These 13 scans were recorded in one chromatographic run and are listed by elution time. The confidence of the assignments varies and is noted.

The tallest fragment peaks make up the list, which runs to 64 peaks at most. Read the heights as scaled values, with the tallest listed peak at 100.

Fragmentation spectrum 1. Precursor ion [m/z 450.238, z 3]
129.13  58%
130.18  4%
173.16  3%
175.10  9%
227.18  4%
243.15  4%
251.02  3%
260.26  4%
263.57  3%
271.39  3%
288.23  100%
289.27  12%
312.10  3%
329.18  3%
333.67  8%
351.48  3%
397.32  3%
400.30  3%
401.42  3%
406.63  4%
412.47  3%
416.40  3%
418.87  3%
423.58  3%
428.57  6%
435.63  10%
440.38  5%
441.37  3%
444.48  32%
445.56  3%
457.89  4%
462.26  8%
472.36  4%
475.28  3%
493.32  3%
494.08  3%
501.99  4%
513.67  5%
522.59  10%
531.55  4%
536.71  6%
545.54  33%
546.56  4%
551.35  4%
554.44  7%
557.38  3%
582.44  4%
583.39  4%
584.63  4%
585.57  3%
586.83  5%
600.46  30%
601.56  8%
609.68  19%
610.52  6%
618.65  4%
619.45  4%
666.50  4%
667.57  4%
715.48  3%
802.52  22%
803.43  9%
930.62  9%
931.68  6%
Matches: {"MKSDQRLSDLR": "very likely"}
Interpreted peaks:
175.10,y1
288.23,y2
501.99,y8 2+
545.54,y9 2+
609.68,y10 2+
260.26,b2
462.26,b4
600.46,y10-H2O 2+
243.15,b2-NH3
435.63,y7-H2O 2+ or y7-NH3 2+

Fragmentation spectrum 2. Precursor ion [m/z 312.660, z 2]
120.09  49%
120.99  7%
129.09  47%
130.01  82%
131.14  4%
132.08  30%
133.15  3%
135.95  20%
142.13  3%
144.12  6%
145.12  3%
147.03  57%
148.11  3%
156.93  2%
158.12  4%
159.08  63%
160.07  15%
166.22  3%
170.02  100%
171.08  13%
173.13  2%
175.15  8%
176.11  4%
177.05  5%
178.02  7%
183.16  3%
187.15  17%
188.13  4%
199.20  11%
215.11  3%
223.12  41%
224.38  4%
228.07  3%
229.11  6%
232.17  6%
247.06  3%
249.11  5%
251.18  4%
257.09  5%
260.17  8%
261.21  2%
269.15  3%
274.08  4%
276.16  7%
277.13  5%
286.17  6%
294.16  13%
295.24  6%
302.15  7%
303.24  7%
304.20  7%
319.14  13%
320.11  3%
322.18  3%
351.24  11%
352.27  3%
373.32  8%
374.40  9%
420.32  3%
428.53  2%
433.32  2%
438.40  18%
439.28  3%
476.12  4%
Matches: not identified

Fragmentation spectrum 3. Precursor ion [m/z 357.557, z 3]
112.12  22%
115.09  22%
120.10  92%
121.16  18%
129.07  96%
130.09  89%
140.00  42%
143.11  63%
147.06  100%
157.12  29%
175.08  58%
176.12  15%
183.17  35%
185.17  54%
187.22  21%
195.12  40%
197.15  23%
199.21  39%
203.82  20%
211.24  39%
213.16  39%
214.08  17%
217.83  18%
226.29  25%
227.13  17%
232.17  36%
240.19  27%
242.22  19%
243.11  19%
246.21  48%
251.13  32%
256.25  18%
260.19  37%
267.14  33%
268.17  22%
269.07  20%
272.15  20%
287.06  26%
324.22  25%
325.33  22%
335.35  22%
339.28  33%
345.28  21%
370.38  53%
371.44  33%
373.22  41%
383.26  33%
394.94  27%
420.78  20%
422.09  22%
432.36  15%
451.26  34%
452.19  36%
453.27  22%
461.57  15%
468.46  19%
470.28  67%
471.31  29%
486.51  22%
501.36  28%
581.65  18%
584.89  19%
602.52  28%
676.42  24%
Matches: {"ETTRPLILK": "very likely"}
Interpreted peaks:
147.06,y1
260.19,y2
373.22,y3
187.22,y3 2+
486.51,y4
370.38,y6 2+
420.78,y7 2+
129.07,y1-H2O

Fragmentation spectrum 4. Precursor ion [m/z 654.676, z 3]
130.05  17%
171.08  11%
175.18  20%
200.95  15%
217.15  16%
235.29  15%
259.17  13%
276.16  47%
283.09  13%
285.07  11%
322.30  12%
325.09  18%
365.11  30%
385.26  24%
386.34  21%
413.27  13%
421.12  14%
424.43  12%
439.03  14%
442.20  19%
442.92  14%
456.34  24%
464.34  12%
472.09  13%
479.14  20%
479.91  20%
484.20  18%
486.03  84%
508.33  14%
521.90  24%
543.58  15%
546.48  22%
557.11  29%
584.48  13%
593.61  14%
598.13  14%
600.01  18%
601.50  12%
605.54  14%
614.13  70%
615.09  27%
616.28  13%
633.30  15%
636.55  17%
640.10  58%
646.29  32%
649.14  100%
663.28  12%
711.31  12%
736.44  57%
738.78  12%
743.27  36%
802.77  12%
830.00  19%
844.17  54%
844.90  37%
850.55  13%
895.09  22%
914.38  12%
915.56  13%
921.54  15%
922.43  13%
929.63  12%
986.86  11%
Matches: {"RRGSSIALEAANPAYETR": "very likely"}
Interpreted peaks:
175.18,y1
276.16,y2
736.44,y6
850.55,y7
921.54,y8
365.11,b7 2+
486.03,b9 2+
557.11,b11 2+
614.13,b12 2+
844.17,b16 2+
259.17,y2-NH3
649.14,prec-H2O 3+

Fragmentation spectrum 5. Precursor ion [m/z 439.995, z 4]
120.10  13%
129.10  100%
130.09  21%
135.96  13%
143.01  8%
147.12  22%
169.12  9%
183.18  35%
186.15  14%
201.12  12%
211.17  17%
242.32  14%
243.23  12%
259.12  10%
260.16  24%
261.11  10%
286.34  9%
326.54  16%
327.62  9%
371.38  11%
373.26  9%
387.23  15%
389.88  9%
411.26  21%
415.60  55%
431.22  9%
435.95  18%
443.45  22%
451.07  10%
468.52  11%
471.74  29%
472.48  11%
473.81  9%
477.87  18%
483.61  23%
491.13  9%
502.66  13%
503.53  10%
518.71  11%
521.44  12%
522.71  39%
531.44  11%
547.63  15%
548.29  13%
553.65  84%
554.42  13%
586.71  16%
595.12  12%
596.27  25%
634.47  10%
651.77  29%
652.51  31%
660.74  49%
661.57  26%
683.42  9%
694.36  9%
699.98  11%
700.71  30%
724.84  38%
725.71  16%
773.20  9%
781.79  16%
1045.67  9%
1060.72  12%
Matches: {"VPLKEFTGPGREGELK": "near certain"}
Interpreted peaks:
147.12,y1
260.16,y2
443.45,y8 2+
471.74,y9 2+
522.71,y10 2+
596.27,y11 2+
660.74,y12 2+
724.84,y13 2+
553.65,y15 3+
129.10,y1-H2O
169.12,a2
120.10,immonium F

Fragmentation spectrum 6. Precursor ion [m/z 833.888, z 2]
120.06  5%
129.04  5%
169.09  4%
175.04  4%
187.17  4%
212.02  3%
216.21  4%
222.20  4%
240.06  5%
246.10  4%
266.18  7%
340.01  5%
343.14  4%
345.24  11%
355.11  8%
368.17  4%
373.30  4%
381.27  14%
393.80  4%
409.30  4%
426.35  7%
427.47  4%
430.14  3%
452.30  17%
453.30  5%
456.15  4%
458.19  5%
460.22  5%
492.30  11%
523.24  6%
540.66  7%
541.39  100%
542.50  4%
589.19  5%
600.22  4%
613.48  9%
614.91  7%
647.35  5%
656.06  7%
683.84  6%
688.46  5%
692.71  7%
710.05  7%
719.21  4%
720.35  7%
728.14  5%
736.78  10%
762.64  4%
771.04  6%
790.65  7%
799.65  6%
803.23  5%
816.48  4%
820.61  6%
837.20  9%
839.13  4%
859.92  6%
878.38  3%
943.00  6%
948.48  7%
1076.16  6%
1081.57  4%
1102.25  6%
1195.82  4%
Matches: not identified

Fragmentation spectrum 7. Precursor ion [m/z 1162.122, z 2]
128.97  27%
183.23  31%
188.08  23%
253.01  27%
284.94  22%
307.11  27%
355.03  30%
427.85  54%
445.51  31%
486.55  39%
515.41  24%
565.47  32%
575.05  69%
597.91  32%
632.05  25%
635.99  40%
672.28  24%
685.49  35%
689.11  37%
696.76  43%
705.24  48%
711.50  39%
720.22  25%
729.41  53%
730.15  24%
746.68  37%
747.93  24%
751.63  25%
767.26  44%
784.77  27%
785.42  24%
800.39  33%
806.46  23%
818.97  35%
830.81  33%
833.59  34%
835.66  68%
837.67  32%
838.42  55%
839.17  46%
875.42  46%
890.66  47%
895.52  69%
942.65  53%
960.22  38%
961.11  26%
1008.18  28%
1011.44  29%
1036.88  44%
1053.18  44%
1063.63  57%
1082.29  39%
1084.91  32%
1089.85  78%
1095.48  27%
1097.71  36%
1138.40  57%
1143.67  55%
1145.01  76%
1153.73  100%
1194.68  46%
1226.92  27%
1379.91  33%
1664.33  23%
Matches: unidentified

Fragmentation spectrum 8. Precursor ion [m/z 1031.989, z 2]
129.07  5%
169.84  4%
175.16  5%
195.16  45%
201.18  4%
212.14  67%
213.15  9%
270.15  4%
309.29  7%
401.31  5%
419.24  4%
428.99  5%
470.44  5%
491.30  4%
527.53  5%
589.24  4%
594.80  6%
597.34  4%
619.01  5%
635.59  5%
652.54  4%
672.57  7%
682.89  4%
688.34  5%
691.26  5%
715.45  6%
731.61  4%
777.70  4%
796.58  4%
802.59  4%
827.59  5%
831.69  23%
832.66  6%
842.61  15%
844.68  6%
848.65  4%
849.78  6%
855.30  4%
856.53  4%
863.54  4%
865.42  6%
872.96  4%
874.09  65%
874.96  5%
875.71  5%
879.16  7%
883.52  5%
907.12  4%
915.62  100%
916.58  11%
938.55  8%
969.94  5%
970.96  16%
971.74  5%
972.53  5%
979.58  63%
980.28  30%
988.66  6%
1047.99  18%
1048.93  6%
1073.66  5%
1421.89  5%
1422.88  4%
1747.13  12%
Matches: no reliable match

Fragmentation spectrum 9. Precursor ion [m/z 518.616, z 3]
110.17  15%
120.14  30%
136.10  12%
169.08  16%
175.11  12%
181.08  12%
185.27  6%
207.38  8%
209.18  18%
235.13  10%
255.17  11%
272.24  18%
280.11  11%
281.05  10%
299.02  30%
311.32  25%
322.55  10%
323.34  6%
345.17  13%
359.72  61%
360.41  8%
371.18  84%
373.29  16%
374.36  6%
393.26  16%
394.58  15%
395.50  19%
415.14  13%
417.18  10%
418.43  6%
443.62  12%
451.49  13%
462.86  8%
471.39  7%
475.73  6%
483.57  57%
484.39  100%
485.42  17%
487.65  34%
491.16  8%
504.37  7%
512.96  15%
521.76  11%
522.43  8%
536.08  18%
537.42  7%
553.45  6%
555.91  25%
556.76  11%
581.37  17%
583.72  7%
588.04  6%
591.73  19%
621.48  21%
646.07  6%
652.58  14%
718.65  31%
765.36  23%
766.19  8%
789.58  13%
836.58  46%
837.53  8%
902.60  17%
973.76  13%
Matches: {"DRVLAPDVYHRGR": "toss-up"}
Interpreted peaks:
175.11,y1
394.58,y6 2+
902.60,y7
536.08,y9 2+
395.50,y10 3+
272.24,b2
371.18,b3
484.39,b4
652.58,b6
255.17,b2-NH3
537.42,b5-H2O
512.96,prec-H2O 3+
110.17,immonium H
136.10,immonium Y
485.42,b4 13C

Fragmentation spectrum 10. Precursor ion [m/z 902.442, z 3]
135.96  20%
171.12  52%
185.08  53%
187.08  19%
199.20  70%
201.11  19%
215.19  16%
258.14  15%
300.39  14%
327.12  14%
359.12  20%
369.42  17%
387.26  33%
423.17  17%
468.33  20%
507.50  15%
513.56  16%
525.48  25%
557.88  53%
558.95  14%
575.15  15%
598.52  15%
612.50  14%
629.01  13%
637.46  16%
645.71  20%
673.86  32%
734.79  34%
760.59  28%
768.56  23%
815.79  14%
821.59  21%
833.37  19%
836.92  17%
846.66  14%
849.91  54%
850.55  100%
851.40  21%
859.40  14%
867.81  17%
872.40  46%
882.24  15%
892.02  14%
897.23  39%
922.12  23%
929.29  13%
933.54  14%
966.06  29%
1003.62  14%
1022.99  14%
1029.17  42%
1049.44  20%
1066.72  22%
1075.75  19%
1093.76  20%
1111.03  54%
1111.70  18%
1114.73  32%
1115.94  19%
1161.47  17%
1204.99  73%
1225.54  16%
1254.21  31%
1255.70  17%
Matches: unidentified

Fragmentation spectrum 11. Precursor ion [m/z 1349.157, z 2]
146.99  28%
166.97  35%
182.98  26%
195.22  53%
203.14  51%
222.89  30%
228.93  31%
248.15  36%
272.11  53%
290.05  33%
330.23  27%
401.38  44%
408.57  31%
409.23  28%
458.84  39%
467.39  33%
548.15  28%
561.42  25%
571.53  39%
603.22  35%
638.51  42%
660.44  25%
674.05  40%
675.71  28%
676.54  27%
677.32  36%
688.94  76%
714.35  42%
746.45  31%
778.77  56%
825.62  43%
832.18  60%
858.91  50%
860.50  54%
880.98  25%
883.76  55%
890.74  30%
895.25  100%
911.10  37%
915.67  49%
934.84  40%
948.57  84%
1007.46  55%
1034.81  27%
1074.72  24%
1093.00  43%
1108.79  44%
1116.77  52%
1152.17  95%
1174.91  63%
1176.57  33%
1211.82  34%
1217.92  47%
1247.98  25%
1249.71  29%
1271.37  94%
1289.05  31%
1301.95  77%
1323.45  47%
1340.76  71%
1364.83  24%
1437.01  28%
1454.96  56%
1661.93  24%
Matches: no peptide assigned

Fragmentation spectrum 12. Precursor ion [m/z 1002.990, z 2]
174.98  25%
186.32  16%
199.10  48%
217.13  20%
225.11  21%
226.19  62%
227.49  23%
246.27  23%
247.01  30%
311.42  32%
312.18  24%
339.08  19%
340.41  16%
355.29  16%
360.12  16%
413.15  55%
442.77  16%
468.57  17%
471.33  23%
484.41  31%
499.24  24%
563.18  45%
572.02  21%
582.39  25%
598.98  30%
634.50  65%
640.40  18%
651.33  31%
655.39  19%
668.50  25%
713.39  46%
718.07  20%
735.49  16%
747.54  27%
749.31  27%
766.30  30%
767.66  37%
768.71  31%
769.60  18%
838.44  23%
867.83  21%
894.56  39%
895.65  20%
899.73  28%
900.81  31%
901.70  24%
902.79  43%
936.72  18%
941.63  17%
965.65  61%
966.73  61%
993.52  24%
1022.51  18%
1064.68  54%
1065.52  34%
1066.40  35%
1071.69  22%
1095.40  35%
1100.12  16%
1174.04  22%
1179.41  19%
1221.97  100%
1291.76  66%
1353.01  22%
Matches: no reliable match

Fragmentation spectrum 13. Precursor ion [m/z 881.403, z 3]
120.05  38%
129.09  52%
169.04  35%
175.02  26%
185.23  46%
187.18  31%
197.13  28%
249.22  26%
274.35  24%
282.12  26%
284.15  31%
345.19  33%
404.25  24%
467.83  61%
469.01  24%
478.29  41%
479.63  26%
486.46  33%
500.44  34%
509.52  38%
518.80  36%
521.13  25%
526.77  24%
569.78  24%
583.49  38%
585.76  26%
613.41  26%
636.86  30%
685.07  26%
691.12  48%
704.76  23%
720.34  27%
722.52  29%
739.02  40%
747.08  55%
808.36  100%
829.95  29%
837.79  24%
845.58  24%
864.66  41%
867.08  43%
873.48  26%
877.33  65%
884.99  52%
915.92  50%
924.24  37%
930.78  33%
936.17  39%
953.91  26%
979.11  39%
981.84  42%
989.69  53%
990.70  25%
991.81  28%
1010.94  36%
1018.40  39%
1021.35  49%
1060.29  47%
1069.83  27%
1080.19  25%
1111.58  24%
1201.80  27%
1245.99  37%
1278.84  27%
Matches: no reliable match

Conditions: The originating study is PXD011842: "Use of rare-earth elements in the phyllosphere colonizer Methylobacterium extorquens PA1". The sample derives from Methylorubrum extorquens PA1. Cells lysed in 8 M urea by sonication, reduced with TCEP, alkylated with iodoacetamide, trypsin-digested, C18-desalted; nanoLC on a 50 cm EASY-Spray C18 column, Orbitrap Fusion DDA top-speed with HCD and ion-trap MS2. Recorded for this sample: strain: PA1; material: bacterial cells. Protein digestion was performed with trypsin. Setup: Orbitrap Fusion, HCD. Fragment masses are of low resolution, good to about 0.5 m/z.